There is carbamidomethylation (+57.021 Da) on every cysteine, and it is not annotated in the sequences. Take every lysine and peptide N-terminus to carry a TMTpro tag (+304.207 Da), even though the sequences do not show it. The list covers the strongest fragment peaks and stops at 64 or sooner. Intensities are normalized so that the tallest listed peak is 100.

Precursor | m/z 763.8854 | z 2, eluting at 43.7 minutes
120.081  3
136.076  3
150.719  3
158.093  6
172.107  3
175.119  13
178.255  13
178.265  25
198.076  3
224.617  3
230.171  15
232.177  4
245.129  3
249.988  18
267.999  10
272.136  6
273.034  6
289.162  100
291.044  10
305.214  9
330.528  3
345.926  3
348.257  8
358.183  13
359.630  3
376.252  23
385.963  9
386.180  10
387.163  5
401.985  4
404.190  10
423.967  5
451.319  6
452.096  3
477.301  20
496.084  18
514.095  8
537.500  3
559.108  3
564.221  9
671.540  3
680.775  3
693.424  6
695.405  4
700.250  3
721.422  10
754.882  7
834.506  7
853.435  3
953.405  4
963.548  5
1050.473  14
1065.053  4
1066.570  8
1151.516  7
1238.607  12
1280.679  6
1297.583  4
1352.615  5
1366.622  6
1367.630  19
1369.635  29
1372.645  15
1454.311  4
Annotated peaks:
* 175.119 = y1
* 289.162 = y3
* 404.190 = y4
* 564.221 = y5
* 1050.473 = y9
* 1151.516 = y10
* 376.252 = b1
* 477.301 = b2
* 721.422 = b4
* 834.506 = b5
* 963.548 = b6
* 1238.607 = b8
* 158.093 = y1-NH3
* 272.136 = y3-NH3
* 386.180 = y4-H2O
* 387.163 = y4-NH3
* 348.257 = a1
* 693.424 = a4
* 754.882 = precursor-H2O++
* 245.129 = PF internal
* 120.081 = Imm-F
* 305.214 = tag ion
Call: ATPFIECN[+0.9840]GGR
Chance of being right: 0.99
Mods: deamidation on N8
Chemical formula: C59[13C]7H104N16[15N]2O21S
Backbone bonds with an ion: 8 of 10

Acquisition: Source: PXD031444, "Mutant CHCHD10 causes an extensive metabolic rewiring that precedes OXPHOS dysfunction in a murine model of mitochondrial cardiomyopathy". The sample derives from Mus musculus. The digest was prepared with trypsin. Instrument and fragmentation method: Orbitrap Fusion Lumos, HCD.